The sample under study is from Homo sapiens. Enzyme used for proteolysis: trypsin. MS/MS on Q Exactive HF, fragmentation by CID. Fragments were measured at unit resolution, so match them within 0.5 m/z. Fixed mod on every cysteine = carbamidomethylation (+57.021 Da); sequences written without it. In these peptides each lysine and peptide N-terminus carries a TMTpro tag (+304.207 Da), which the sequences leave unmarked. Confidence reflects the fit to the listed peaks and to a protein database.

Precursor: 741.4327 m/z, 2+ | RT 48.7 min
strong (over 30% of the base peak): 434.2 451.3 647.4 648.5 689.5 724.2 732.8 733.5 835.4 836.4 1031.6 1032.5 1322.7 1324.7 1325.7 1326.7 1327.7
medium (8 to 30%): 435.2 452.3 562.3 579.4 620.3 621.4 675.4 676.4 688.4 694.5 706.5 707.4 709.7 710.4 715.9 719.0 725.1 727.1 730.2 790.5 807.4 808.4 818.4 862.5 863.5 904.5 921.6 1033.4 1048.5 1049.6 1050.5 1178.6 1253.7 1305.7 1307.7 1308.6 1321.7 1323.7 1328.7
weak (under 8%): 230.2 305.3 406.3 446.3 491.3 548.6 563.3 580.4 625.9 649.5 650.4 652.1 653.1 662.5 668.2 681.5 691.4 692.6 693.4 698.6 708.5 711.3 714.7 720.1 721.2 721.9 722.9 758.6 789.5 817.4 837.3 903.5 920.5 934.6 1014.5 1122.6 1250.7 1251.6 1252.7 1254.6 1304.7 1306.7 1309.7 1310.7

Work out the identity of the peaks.
y1 451.3
y2 579.4
y3 693.4
y4 807.4
y5 920.5
y6 1048.5
b1 434.2
b2 562.3
b3 675.4
b4 789.5
b6 1031.6
y3-NH3 676.4
y4-NH3 790.5
b6-NH3 1014.5
a1 406.3
a3 647.4
precursor-H2O^2+ 732.8
b1 isotope 435.2
y1 isotope 452.3
b2 isotope 563.3

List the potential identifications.
EQLNNQK (98%)

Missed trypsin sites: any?
No site was missed.